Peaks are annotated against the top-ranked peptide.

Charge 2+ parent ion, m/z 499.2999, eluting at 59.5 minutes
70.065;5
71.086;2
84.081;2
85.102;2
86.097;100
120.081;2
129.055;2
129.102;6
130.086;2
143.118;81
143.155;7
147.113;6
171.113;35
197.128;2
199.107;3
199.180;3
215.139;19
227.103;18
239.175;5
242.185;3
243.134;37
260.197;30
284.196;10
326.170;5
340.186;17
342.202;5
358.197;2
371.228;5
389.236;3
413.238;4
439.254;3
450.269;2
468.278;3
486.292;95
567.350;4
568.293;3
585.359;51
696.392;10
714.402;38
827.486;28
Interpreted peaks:
| m/z | ion |
|---|---|
| 147.113 | y1 |
| 260.197 | y2 |
| 389.236 | y3 |
| 486.292 | y4 |
| 585.359 | y5 |
| 714.402 | y6 |
| 827.486 | y7 |
| 171.113 | b2 |
| 284.196 | b3 |
| 413.238 | b4 |
| 129.102 | y1-H2O |
| 130.086 | y1-NH3 |
| 242.185 | y2-H2O |
| 371.228 | y3-H2O |
| 468.278 | y4-H2O |
| 567.350 | y5-H2O |
| 696.392 | y6-H2O |
| 143.118 | a2 |
| 197.128 | internal VP |
| 199.107 | internal PE-CO |
| 215.139 | internal LE-CO |
| 227.103 | internal PE |
| 243.134 | internal LE |
| 326.170 | internal EVP |
| 340.186 | internal PEL |
| 342.202 | internal LEV |
| 439.254 | internal LEVP |
| 70.065 | P immonium |
| 84.081 | K-NH3 immonium |
| 86.097 | L/I immonium |
Top hit: GLLEVPELK
Estimated confidence: 0.99
Other possibilities: nothing close
Molecular formula: C46H80N10O14 | Calculated mass: 996.5855 Da | Precursor error: -0.3 ppm | Backbone bonds with an ion: 7 of 8 | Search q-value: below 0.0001 | Protein: Glutathione S-transferase (SMACR_07466, A0A8S8ZD03) | Precursor neutral mass: 996.585 Da | Residues the ladder does not order: G1-L2

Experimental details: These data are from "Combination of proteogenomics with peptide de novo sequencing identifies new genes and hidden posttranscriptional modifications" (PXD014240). The sample derives from Sordaria macrospora. Recorded for this sample: strain: R19027 (wild type); genotype: wild type; genome: PRJNA391581; material: mycelium; time: 7 days; medium: BMM liquid medium; method: trypsin digestion, pH 8. Proteins were proteolysed with trypsin.